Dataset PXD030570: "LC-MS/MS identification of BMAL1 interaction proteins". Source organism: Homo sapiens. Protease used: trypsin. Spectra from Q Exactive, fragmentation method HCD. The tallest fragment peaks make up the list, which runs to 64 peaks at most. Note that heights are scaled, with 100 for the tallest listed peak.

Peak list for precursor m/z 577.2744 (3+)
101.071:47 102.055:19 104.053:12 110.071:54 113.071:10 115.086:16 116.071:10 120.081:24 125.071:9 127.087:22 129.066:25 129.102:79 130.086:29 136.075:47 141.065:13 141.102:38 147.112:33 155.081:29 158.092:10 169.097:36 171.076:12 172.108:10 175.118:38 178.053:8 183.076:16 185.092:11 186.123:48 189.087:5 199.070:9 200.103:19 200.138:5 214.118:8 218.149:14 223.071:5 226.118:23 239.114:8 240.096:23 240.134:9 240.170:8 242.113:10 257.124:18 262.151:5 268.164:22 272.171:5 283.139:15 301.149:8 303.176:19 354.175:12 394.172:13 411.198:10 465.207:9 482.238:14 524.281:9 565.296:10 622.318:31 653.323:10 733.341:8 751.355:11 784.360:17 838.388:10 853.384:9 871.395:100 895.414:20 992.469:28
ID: AQGPQQQPGSEGPSYAK - 0.99
Molecular formula: C73H112N22O27
Theoretical neutral mass: 1728.8067 Da
Mass error: -3.1 ppm
Bond coverage: 12 of 16
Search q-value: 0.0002
Organism: Homo sapiens
What each peak is:
101.07,immonium Q
102.06,immonium E
129.10,y1-H2O
130.09,y1-NH3
136.08,immonium Y
147.11,y1
172.11,a2
183.08,b2-NH3
200.10,b2
200.14,y2-H2O
218.15,y2
239.11,b3-H2O
240.10,b3-NH3
242.11,internal PGS
257.12,b3
283.14,internal QGP
354.18,b4
411.20,internal QGPQ
465.21,b5-NH3
482.24,b5
565.30,y5
622.32,y6
751.36,y7
838.39,y8
895.41,y9
992.47,y10